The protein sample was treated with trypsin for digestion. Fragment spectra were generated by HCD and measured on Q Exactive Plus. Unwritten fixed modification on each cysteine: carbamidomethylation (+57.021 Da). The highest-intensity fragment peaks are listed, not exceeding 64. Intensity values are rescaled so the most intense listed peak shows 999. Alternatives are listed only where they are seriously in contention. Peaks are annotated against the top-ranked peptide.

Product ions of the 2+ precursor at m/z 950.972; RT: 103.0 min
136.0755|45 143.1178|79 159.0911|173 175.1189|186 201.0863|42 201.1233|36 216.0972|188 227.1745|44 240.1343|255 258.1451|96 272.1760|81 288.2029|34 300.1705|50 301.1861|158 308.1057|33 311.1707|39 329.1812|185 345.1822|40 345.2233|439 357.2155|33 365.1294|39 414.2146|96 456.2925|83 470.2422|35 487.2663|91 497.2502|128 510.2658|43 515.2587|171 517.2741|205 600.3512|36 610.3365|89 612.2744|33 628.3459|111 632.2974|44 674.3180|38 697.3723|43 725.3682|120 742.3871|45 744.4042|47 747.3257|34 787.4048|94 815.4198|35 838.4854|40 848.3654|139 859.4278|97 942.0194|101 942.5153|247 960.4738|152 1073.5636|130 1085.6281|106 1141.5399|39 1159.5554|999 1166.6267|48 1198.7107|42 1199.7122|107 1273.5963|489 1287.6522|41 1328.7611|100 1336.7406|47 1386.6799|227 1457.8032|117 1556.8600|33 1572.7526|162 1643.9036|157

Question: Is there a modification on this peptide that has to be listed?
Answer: Yes, namely deamidation on N15.

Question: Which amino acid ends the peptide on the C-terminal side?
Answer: R (arginine).

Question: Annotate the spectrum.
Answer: {"175.1189": "y1+", "288.2029": "y2+", "345.2233": "y3+", "517.2741": "y5+", "632.2974": "y6+", "747.3257": "y7+", "848.3654": "y8+", "1159.5554": "y11+", "1273.5963": "y12+", "1386.6799": "y13+", "1572.7526": "y14+", "216.0972": "b3+", "329.1812": "b4+", "515.2587": "b5+", "628.3459": "b6+", "742.3871": "b7+", "1141.5399": "y11-H2O+", "311.1707": "b4-H2O+", "497.2502": "b5-H2O+", "610.3365": "b6-H2O+", "301.1861": "a4+", "487.2663": "a5+", "600.3512": "a6+", "272.1760": "IW-CO internal", "300.1705": "IW internal", "414.2146": "WLN internal", "159.0911": "imm. W"}

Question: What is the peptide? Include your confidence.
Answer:
1) SAGIWLNPLTTDDGN[Deamidated]GLR 99%

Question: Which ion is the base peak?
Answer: The identity of the m/z 1159.5554 peak is y11+: the last 11 residues (PLTTDDGNGLR), charge 1+.

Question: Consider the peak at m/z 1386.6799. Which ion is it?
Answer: The ion y13+ accounts for m/z 1386.6799: the last 13 residues (LNPLTTDDGNGLR), charge 1+.

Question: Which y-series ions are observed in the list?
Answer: y1, y2, y3, y5, y6, y7, y8, y11, y12, y13 and y14.

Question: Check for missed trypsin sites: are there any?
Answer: There are none.